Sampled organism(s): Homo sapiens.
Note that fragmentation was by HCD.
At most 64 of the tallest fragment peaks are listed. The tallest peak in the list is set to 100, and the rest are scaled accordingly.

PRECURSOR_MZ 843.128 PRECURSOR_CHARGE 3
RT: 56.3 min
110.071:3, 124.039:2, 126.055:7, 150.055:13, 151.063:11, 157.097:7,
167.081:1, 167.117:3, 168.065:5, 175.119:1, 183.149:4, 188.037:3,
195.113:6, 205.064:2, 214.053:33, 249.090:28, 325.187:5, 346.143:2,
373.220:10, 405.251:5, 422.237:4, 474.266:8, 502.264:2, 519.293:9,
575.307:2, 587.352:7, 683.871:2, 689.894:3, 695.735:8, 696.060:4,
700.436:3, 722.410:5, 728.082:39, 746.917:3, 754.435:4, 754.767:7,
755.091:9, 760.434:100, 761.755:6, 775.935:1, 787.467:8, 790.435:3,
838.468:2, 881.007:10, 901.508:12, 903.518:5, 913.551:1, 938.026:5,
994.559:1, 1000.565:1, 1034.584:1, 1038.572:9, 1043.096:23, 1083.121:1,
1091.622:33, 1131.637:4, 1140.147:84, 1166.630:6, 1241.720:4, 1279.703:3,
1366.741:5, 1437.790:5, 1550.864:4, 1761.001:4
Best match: TM(+15.99)PPPINPILASLQHNSILTPTR
How sure: 0.99
Mods: oxidation on M2
Explained intensity: 74%
Bond coverage: 19 of 22
Species: Homo sapiens
Peak identities:
y1	175.119
y3	373.220
y4	474.266
y5	587.352
y6	700.436
y7	787.467
y8	901.508
y9	1038.572
y10	1166.630
y11	1279.703
y12	1366.741
y12 2+	683.871
y13	1437.790
y14	1550.864
y14 2+	775.935
y16	1761.001
y16 2+	881.007
y17 2+	938.026
y18 2+	994.559
y19 2+	1043.096
y20 2+	1091.622
y20 3+	728.082
y21 2+	1140.147
y21 3+	760.434
b2	249.090
b3	346.143
y10-NH3 2+	575.307
y19-NH3 2+	1034.584
y21-NH3 2+	1131.637
PP-CO internal	167.117
PP internal	195.113
PIN internal	325.187
PPPI internal	405.251
PPIN internal	422.237
PPPIN internal	519.293
imm(H)	110.071